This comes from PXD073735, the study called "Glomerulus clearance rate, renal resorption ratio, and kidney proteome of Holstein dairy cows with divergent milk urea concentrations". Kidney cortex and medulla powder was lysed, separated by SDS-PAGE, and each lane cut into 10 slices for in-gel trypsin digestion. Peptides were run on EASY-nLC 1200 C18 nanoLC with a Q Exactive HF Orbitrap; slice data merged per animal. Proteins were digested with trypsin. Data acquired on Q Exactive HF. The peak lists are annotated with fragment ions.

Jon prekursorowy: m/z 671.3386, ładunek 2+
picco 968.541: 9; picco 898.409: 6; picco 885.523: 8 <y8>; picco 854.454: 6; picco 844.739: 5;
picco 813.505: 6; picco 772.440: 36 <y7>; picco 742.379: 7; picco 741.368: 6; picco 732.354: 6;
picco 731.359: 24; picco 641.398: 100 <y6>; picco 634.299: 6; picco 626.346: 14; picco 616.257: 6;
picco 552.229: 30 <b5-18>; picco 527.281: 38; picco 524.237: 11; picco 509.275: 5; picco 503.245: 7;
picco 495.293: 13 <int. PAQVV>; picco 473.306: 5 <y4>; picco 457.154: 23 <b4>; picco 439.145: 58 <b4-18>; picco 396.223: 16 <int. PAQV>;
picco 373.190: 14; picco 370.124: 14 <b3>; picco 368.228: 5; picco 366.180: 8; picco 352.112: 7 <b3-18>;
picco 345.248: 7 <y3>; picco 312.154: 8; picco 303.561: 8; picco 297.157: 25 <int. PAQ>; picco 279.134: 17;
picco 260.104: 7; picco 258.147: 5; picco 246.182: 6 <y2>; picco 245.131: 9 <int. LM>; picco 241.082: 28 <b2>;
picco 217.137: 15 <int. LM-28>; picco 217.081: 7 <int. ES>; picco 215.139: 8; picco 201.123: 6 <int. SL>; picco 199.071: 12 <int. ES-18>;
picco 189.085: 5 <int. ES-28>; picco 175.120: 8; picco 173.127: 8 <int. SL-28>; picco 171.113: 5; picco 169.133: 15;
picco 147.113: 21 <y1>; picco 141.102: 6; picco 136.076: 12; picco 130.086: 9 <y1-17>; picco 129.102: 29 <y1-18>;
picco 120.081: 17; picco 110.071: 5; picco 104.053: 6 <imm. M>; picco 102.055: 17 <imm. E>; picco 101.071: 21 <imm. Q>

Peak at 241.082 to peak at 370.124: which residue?
Observed difference: 129.042. Matching residue: glutamate (E). Residue mass: 129.043.

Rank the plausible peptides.
(pyro)-QEESLMPAQVVK
Match probability: 99%
Runners-up: none close

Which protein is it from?
EH domain-containing protein 1 (EHD1, Q5E9R3), residues 399 to 410.

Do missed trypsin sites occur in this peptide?
Zero.

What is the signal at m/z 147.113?
For m/z 147.113, the assignment is y1: the last residue (K), charge 1+.